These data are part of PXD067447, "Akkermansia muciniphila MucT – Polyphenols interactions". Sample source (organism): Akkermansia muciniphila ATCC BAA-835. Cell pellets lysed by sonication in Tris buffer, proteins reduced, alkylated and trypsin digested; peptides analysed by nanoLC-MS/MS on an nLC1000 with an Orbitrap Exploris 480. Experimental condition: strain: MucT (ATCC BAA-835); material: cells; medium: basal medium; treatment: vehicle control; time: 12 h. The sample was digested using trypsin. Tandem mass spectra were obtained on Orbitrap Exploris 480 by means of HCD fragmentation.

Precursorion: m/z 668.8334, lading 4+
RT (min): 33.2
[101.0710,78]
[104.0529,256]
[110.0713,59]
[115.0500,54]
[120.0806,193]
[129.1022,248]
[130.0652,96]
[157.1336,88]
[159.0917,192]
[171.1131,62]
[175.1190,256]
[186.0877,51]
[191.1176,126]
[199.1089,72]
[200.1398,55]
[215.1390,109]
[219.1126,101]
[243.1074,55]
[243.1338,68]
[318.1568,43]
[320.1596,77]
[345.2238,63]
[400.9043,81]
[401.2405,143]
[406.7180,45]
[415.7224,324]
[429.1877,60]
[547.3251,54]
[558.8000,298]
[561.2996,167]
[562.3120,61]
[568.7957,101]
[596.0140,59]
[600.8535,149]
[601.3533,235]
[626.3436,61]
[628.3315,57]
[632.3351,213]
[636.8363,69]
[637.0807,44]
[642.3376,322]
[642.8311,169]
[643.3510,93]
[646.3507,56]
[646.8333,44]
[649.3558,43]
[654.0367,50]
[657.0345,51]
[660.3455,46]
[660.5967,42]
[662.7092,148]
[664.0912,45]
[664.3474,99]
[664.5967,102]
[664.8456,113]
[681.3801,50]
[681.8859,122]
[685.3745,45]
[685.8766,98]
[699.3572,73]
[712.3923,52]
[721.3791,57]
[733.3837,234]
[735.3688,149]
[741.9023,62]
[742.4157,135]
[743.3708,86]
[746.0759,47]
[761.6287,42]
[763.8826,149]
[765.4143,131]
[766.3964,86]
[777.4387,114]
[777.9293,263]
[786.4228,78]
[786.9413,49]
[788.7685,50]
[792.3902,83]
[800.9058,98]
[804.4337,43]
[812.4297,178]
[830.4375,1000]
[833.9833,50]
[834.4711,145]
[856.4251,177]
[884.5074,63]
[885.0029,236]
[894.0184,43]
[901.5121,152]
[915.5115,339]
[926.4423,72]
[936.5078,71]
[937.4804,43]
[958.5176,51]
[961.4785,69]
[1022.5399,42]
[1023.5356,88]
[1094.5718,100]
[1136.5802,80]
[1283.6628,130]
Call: AKTWQHSSPLFWGGQMPTASELGR
Estimated confidence: secure, 99%
Modified residues: none
Elemental formula: C120H178N34O34S
Calculated monoisotopic mass: 2671.2965 Da
Error: +3.0 ppm
Matched intensity: 41%
Bonds covered: 14 of 23
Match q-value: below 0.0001
Precursor neutral mass: 2671.304 Da
Order taken from the database: A1-K2, T3-S8, P9-L10, S20-E21, L22-G23
Labelled peaks: imm Q (101.0710), imm M (104.0529), imm H (110.0713), imm F (120.0806), imm W (159.0917), y1 (175.1190), b2 (200.1398), internal-GGQ (243.1074), y3 (345.2238), y8-H2O^2 (406.7180), y8^2 (415.7224), internal-WGGQ (429.1877), y5 (561.2996), b10^2 (568.7957), y6 (632.3351), b11^2 (642.3376), y7 (733.3837), b12^2 (735.3688), b13^2 (763.8826), b14^2 (792.3902), y8-H2O (812.4297), y8 (830.4375), b15^2 (856.4251), b8 (926.4423), y9 (961.4785), b10 (1136.5802), b11 (1283.6628)